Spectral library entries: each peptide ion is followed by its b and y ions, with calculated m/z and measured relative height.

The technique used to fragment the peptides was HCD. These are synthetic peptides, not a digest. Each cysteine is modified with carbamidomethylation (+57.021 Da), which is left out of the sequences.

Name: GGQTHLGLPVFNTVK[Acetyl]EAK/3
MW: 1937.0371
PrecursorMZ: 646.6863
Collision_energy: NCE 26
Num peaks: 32
147.1128 14 y1
218.1499 8 y2
308.6869 2 y5^2
347.1925 9 y3
359.2107 4 y6^2
382.7061 2 b8^2
416.2322 4 y7^2
431.2325 89 b9^2
480.7667 33 b10^2
489.7664 14 y8^2
517.2980 36 y4
554.3009 14 b11^2
587.8270 42 y10^2
594.2994 10 b6
611.3224 4 b12^2
616.3665 38 y5
651.3209 11 b7
661.8462 10 b13^2
711.3804 2 b14^2
717.4141 51 y6
764.4050 100 b8
796.4332 1 b15^2
831.4570 74 y7
848.4750 7 y15^2
861.4577 2 b9
912.5043 21 y16^2
960.5261 85 b10
978.5255 75 y8
1077.5939 11 y9
1107.5946 14 b11
1174.6466 5 y10
1221.6375 4 b12

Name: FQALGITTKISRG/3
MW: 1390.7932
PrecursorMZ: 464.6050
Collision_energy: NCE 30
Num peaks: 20
232.1404 1 y2
276.1343 32 b2
280.6794 3 y5^2
319.1725 11 y3
331.2032 4 y6^2
347.1714 8 b3
381.7271 19 y7^2
432.2565 25 y4
438.2691 12 y8^2
466.7798 52 y9^2
523.3218 40 y10^2
558.8404 100 y11^2
560.3515 18 y5
622.8697 9 y12^2
630.3610 3 b6
661.3992 22 y6
762.4468 46 y7
875.5309 3 y8
932.5524 22 y9
1045.6365 3 y10

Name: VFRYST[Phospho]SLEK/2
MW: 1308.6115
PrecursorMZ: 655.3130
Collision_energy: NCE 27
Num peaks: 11
147.1128 100 y1
247.1441 4 b2
276.1554 63 y2
389.2395 14 y3
403.2452 23 b3
476.2715 77 y4
532.2446 10 y8^2
566.3085 16 b4
653.3406 19 b5
1034.4707 32 b8
1163.5133 61 b9

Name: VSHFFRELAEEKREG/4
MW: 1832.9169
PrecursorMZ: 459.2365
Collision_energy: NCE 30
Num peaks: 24
187.1077 7 b2
245.1426 3 y4^2
309.6639 13 y5^2
324.1666 5 b3
361.1830 7 y3
409.7038 2 y7^2
452.2272 3 b7^2
455.2370 7 y11^3
466.2458 3 y8^2
489.2780 14 y4
504.2598 23 y12^3
508.7693 4 b8^2
530.7671 2 y9^2
543.9547 4 b13^3
544.2878 12 b9^2
549.9461 79 y13^3
578.9568 100 y14^3
608.8091 8 b10^2
618.3206 9 y5
682.3519 18 y11^2
747.3632 13 y6
755.8860 62 y12^2
818.4003 6 y7
931.4843 2 y8